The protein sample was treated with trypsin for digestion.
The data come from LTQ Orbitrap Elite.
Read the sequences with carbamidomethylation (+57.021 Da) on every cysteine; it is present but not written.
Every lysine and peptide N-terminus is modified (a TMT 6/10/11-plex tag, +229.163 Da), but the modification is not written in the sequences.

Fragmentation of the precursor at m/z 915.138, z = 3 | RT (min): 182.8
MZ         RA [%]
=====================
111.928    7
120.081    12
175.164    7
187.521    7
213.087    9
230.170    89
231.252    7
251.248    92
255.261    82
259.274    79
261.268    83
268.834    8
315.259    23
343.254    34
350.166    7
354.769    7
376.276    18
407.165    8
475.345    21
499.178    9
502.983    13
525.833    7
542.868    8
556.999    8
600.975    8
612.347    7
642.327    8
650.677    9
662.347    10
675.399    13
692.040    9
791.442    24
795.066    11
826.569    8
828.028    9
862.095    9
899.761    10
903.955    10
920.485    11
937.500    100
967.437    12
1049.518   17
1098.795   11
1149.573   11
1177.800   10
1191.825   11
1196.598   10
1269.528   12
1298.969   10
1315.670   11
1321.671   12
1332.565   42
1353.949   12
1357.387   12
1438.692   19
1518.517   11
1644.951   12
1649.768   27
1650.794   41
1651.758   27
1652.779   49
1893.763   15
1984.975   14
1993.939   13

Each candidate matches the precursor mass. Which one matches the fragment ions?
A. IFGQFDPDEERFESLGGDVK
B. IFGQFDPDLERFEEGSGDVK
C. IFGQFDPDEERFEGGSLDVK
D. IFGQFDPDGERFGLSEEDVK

Select B (IFGQFDPDLERFEEGSGDVK). For the b and y ions, the match counts are 7 for A, 11 for B, 7 for C and 7 for D.

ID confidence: almost certain
Peak annotations:
120.081 → Imm-F
230.170 → whole tag
315.259 → a1+
343.254 → b1+
376.276 → y1+
475.345 → y2+
675.399 → b4+
791.442 → y6+
903.955 → y14++
920.485 → y7+
937.500 → b6+
1049.518 → y8+
1149.573 → b8+
1196.598 → y9+